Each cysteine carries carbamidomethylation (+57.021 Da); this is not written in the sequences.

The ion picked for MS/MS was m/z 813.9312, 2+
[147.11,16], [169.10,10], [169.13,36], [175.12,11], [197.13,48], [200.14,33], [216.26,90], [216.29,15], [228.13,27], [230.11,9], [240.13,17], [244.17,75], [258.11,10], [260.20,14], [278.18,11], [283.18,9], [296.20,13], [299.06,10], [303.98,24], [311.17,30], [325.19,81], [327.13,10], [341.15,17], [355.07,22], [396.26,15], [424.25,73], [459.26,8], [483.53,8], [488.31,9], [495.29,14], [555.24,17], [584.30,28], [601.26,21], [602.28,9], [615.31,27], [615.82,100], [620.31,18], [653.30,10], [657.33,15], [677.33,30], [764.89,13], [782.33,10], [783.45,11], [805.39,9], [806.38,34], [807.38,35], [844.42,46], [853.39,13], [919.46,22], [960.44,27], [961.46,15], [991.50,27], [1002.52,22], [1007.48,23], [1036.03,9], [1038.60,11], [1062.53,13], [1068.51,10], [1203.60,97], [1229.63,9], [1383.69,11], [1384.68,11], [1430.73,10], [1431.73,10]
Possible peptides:
- VPVQPVYPYPQDPK 99%
Mods: none
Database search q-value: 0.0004
Source protein: Shisa family member 4 (SHISA4, A0AAA9S8J2)
Residues: 273-286
Specificity: one end was not made by the enzyme
Residues whose order the peaks leave open: V1-P2, P5-V6, P8-Y9, P10-D12
Identified fragments:
- 147.11: y1
- 244.17: y2
- 584.30: y5
- 844.42: y7
- 1007.48: y8
- 1203.60: y10
- 1430.73: y12
- 197.13: b2
- 296.20: b3
- 424.25: b4
- 783.45: b7
- 1383.69: b12
- 657.33: y11-H2O 2+
- 278.18: b3-H2O
- 169.13: a2
- 396.26: a4
- 325.19: internal PVQ
- 341.15: internal PQD
- 620.31: internal PVYPY
- 1431.73: y12 isotope

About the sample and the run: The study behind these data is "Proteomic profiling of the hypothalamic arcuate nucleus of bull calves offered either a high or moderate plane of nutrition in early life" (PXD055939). Sample from Bos taurus. Recorded for this sample: material: hypothalamic arcuate nucleus. Proteins were subjected to digestion with trypsin. Run on Q Exactive HF, fragmented with HCD.